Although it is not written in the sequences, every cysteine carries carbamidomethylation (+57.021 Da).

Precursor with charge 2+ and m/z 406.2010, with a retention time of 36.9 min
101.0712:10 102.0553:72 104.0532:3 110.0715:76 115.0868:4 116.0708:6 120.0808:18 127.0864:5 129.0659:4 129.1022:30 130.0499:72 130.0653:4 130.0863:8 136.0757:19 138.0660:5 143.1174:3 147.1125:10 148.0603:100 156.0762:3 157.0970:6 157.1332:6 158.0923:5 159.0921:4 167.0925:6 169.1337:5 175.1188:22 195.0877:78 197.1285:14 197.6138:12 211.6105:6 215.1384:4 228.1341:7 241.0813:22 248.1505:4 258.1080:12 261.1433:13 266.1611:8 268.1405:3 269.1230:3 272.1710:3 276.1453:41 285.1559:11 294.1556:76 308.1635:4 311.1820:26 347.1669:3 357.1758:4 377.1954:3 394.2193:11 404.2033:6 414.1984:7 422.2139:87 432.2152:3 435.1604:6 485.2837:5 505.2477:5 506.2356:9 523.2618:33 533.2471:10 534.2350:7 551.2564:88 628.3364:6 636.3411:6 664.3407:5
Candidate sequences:
1) HGVQELE - probable
Modified residues: none | Molecular formula: C34H54N10O13 | Calculated mass: 810.3872 Da | Matched intensity: 77% | Bond coverage: 5 of 6 | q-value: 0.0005 | Taxon: Homo sapiens | Termini: one end was not made by the enzyme | Order taken from the database: H1-G2
Peak identities: y1 148.0603; y2 261.1433; b2 195.0877; b3 294.1556; b4 422.2139; b4(2+) 211.6105; b5 551.2564; b6 664.3407; y1-H2O 130.0499; b3-H2O 276.1453; b4-H2O 404.2033; b5-H2O 533.2471; b5-NH3 534.2350; a2 167.0925; a3 266.1611; a4 394.2193; a5 523.2618; a6 636.3411; int(GV-CO) 129.1022; int(GV) 157.0970; int(VQ) 228.1341; int(QE) 258.1080; int(GVQ) 285.1559; int(VQE) 357.1758; int(GVQE) 414.1984; imm Q 101.0712; imm E 102.0553; imm H 110.0715

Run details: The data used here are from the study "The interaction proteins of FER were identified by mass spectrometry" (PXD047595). This one is from Arabidopsis thaliana. Digestion of the proteins employed trypsin. Run on Q Exactive Plus, fragmented with HCD.